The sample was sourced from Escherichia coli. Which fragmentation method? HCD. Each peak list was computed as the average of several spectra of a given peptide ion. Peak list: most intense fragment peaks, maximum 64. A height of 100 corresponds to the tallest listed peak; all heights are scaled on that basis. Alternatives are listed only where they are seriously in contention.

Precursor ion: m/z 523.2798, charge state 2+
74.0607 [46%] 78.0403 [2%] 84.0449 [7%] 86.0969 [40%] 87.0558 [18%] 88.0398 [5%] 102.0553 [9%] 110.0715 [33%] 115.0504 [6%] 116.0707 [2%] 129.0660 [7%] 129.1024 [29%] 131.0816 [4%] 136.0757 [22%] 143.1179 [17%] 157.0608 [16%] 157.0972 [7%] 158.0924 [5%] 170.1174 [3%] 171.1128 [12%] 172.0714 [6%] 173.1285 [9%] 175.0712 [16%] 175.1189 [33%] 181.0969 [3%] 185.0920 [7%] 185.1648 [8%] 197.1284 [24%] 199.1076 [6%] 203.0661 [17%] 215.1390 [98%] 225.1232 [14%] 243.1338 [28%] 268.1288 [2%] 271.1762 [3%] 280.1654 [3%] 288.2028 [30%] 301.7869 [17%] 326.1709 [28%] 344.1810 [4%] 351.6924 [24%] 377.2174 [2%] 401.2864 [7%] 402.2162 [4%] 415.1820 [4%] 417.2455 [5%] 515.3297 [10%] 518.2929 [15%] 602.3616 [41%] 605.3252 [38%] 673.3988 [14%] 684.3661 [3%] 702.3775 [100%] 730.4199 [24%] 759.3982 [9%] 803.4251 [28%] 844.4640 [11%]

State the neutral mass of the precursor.
1044.545 Da; that is (m/z − 1.00728) times 2.

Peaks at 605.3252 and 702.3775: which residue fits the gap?
Between the peaks lies a gap of 97.0523, matching proline (P), for which the residue mass is 97.0528.

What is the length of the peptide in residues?
Peptide length = 9 residues.

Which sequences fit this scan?
1. EITPSTELR [99%]

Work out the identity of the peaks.
175.12,y1
288.20,y2
417.25,y3
518.29,y4
605.33,y5
702.38,y6
351.69,y6²⁺
803.43,y7
402.22,y7²⁺
243.13,b2
344.18,b3
158.09,y1-NH3
271.18,y2-NH3
684.37,y6-H2O
225.12,b2-H2O
326.17,b3-H2O
102.06,a1
215.14,a2
157.10,int PS-CO
171.11,int TP-CO
181.10,int TP-H2O
185.09,int PS
199.11,int TP
415.18,int PSTE
74.06,imm(T)
84.04,imm(E-H2O)
86.10,imm(L/I)

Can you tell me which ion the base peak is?
Peak m/z 702.3775 -> y6: the last 6 residues (PSTELR), charge 1+.